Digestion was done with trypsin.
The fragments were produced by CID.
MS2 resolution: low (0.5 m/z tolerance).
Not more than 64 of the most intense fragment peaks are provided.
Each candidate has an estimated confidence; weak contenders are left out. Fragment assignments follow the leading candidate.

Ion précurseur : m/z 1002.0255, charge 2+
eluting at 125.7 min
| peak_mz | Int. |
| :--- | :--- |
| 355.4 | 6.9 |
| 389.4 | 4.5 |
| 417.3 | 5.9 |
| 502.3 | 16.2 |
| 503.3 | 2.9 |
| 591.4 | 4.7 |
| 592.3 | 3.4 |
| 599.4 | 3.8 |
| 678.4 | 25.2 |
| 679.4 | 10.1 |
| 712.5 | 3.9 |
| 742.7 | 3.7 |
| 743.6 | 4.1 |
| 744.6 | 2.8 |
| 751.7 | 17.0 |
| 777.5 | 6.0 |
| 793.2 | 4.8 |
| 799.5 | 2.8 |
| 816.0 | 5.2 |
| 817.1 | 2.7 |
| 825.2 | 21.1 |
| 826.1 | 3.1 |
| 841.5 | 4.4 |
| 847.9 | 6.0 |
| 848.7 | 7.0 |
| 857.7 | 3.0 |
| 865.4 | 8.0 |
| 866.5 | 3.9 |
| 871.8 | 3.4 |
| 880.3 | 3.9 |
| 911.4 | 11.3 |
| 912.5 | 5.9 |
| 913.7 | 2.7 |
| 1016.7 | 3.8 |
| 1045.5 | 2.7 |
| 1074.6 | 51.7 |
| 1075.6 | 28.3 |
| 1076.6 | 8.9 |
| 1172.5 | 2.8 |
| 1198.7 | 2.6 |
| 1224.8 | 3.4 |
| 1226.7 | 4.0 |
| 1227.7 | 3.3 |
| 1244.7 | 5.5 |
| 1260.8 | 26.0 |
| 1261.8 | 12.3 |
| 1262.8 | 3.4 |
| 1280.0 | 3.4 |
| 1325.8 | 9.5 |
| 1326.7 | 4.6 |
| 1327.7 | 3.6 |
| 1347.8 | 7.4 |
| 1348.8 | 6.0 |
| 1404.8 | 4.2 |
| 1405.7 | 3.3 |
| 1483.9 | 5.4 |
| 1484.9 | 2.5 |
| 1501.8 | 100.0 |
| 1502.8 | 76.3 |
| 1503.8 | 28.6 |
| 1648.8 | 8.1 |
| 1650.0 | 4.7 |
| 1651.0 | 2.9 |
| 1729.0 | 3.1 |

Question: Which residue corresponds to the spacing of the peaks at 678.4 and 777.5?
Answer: The separation is 99.1, consistent with valine (V) at residue mass 99.1.

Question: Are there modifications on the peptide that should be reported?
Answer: Yes, the peptide is modified: oxidation on M4.

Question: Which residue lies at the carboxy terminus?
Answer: The residue is lysine (K).

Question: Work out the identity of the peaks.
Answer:
* 355.4 = b(3)
* 389.4 = y(3)
* 502.3 = b(4)
* 503.3 = b(4) 13C
* 591.4 = y(5)
* 599.4 = b(5)
* 678.4 = y(6)
* 679.4 = y(6) 13C
* 751.7 = y(14)++
* 777.5 = y(7)
* 825.2 = y(15)++
* 911.4 = b(8)-H2O
* 1016.7 = b(9)
* 1074.6 = y(10)
* 1075.6 = y(10) 13C
* 1198.7 = a(11)
* 1226.7 = b(11)
* 1227.7 = b(11) 13C
* 1260.8 = y(11)
* 1261.8 = y(11) 13C
* 1325.8 = b(12)
* 1326.7 = b(12) 13C
* 1347.8 = y(12)
* 1348.8 = y(12) 13C
* 1404.8 = y(13)
* 1405.7 = y(13) 13C
* 1483.9 = y(14)-H2O
* 1484.9 = y(14)-H2O 13C
* 1501.8 = y(14)
* 1502.8 = y(14) 13C
* 1648.8 = y(15)
* 1650.0 = y(15) 13C

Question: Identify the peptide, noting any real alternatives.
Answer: LLQM[+15.9949]PGSWSPLVSMAIEK, secure